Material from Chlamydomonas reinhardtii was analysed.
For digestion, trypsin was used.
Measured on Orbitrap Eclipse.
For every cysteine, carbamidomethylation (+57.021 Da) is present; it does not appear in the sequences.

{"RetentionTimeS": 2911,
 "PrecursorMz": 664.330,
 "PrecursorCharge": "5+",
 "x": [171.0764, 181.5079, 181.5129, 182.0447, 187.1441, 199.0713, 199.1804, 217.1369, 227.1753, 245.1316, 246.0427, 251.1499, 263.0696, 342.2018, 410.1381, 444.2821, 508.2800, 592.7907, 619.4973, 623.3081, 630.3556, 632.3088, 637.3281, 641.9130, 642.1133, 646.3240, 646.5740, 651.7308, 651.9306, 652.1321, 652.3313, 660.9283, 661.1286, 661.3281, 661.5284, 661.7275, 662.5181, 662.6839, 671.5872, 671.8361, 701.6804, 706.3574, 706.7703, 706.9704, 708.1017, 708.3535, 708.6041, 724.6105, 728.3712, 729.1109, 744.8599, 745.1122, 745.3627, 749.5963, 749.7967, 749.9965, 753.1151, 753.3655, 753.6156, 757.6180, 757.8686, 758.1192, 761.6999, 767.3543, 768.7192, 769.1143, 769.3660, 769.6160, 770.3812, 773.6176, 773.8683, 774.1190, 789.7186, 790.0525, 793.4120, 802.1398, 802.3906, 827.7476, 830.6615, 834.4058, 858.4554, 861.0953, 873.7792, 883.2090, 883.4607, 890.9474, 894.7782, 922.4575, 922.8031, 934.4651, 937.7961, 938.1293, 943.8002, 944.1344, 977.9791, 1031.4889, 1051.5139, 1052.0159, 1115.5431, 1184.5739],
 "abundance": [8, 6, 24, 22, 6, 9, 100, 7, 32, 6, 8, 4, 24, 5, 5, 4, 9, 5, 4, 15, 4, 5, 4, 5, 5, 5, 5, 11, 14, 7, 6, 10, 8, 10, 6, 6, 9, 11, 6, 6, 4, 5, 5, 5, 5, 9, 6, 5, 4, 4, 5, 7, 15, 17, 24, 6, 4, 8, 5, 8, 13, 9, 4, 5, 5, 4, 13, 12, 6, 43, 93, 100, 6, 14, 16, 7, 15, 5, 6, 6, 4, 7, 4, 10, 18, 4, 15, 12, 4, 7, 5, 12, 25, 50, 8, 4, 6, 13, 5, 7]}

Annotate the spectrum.
m/z 508.2800: y4
m/z 623.3081: y5
m/z 793.4120: y7
m/z 922.4575: y8
m/z 637.3281: y11^2
m/z 834.4058: y14^2
m/z 890.9474: y15^2
m/z 934.4651: y16^2
m/z 977.9791: y17^2
m/z 1051.5139: y18^2
m/z 1115.5431: y19^2
m/z 789.7186: y20^3
m/z 861.0953: y22^3
m/z 894.7782: y23^3
m/z 943.8002: y24^3
m/z 227.1753: b2
m/z 342.2018: b3
m/z 769.3660: b13^2
m/z 761.6999: b19^3
m/z 444.2821: y4-CH4SO
m/z 858.4554: y8-CH4SO
m/z 199.1804: a2
m/z 660.9283: precursor-NH3^5
m/z 410.1381: int DM[Oxidation]F
m/z 661.1286: precursor-NH3^5 M+1
m/z 661.3281: precursor-NH3^5 M+2
m/z 661.5284: precursor-NH3^5 M+3
m/z 790.0525: y20^3 M+1
m/z 944.1344: y24^3 M+1
m/z 1052.0159: y18^2 M+1

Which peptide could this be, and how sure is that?
LIDM[Oxidation]FTTIHQFSSLEQHTHIEGLDTM[Oxidation]LK
Match confidence: 99%